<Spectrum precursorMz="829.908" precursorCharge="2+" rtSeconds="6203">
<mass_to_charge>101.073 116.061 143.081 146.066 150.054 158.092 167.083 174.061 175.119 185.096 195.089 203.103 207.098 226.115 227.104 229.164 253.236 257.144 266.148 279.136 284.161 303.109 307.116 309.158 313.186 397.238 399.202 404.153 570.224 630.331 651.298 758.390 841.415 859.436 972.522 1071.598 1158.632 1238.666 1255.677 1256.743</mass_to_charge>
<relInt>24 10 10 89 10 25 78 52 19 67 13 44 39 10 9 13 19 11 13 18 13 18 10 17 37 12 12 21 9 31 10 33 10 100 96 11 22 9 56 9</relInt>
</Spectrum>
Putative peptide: [+42.0106]-METPSVLTQGAAQQR
Est. probability: 99%
Runners-up: -
Formula: C68H115N21O25S | Monoisotopic mass: 1657.8094 Da | Backbone bonds with an ion: 9 of 14 | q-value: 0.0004 | Protein: Cytosolic endo-beta-N-acetylglucosaminidase (Engase, A0A9J7JXW9) | Protein positions: 1-15 | Precursor neutral mass: 1657.801 Da
Labelled peaks: y8 = 859.436 | y9 = 972.522 | a1 = 146.066 | y12 = 1255.677 | b1 = 174.061 | y7 = 758.390 | y6 = 630.331 | y1-NH3 = 158.092 | y11 = 1158.632 | b3 = 404.153 | y1 = 175.119 | internal-PSV = 284.161 | internal-PSV-H2O = 266.148 | internal-AAQQ = 399.202 | y10 = 1071.598 | internal-AA = 143.081 | y8-H2O = 841.415 | y12-NH3 = 1238.666 | b5-H2O = 570.224

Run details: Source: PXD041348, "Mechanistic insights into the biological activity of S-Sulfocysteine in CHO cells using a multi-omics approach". The origin of the sample is Cricetulus griseus. Sample details: run type: fraction series; strain: CHO-K1 GS; material: cells; extract: tryptic peptides, high pH reversed-phase fraction; fraction: fraction 1. Protease for the digest: trypsin. MS/MS acquired on timsTOF Pro.